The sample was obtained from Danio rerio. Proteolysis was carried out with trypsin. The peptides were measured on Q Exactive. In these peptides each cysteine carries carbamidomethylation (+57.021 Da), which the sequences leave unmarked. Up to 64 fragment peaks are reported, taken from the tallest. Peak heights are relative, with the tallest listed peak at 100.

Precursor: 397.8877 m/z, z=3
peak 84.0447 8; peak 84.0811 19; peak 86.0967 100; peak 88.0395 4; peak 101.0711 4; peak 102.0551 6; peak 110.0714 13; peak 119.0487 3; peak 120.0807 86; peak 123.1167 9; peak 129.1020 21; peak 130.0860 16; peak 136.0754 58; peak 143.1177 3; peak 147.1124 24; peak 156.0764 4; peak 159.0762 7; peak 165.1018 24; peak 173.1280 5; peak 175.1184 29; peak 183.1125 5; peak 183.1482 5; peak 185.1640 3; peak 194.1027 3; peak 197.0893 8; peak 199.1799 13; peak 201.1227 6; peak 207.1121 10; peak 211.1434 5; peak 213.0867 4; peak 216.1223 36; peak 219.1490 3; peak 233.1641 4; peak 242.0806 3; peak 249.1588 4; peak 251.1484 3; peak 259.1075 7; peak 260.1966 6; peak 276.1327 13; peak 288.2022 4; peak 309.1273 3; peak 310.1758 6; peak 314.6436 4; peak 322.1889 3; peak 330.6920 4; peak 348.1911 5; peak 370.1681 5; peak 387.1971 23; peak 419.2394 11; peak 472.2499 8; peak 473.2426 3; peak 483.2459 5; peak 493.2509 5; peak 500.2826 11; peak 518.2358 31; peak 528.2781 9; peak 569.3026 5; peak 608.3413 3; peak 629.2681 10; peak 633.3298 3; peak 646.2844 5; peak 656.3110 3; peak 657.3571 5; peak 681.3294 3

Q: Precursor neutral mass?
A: Evaluating 3 × (m/z − 1.00728) gives 1190.641 Da.

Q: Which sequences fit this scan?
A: IIGNHALYYK [95%]

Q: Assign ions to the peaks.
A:
84.0811: imm K-NH3
86.0967: imm L/I
110.0714: imm H
129.1020: y(1)-H2O
130.0860: y(1)-NH3
136.0754: imm Y
147.1124: y(1)
199.1799: a(2)
310.1758: y(2)
322.1889: int(HAL)
348.1911: int(ALY)
473.2426: y(3)
483.2459: y(8)++
569.3026: y(4)-NH3
657.3571: y(5)

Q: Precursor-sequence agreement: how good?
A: Calc. m/z 397.8889, error -3.0 ppm.

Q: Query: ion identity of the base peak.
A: m/z 86.0967 is assigned as imm L/I, that is, the immonium ion of leucine or isoleucine.

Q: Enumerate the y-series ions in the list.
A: y1, y2, y3, y5 and y8.

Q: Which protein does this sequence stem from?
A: 26S proteasome non-ATPase regulatory subunit 13 (psmd13, Q7ZU69), residues 167 to 176.